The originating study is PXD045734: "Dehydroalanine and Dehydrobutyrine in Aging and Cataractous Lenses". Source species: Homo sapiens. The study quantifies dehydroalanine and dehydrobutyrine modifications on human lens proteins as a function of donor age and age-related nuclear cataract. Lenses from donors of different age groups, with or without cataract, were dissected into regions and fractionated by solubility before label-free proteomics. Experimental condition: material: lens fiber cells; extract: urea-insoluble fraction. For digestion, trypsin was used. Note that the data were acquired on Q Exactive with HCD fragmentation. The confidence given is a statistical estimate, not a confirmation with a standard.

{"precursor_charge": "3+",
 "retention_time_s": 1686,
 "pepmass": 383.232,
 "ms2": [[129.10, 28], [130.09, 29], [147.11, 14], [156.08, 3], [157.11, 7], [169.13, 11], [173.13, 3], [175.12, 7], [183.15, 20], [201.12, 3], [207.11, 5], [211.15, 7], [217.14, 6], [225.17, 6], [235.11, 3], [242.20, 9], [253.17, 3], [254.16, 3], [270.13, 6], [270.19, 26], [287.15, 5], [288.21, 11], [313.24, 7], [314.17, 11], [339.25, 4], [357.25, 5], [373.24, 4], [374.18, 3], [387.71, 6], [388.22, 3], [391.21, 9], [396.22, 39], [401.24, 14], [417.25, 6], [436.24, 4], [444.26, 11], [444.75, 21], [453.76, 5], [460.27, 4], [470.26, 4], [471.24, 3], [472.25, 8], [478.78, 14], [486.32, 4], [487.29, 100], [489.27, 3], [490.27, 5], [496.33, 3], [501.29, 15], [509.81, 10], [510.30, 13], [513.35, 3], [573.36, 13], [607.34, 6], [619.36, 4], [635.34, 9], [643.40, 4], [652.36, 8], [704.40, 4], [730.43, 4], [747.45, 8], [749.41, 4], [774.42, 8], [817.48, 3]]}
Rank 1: RLMSFRPIK
Estimated probability: 0.99
Mods: none | Intensity explained: 66% | Backbone bonds with an ion: 6 of 8 | Protein match: Beta-crystallin B1 (CRYBB1, P53674) | Protein's organism: Homo sapiens | Measured neutral mass: 1146.674 Da | Order not shown by the fragments: R1-L2, S4-F5
Peak identities:
487.29 y8-H2O 2+
396.22 b6 2+
130.09 y1-NH3
129.10 y1-H2O
270.19 b2
444.75 b7 2+
183.15 PI-CO internal
501.29 b8 2+
401.24 b3
147.11 y1
635.34 b5
242.20 a2
391.21 SFR internal
747.45 y6
774.42 b6-NH3
211.15 PI internal
387.71 b6-NH3 2+
607.34 a5
207.11 SF-CO internal
357.25 y3
373.24 a3
470.26 b4-H2O
730.43 y6-NH3
436.24 b7-NH3 2+
643.40 y5-NH3
253.17 b2-NH3
254.16 RP internal
513.35 y4
496.33 y4-NH3
471.24 b4-NH3
201.12 b3 2+
235.11 SF internal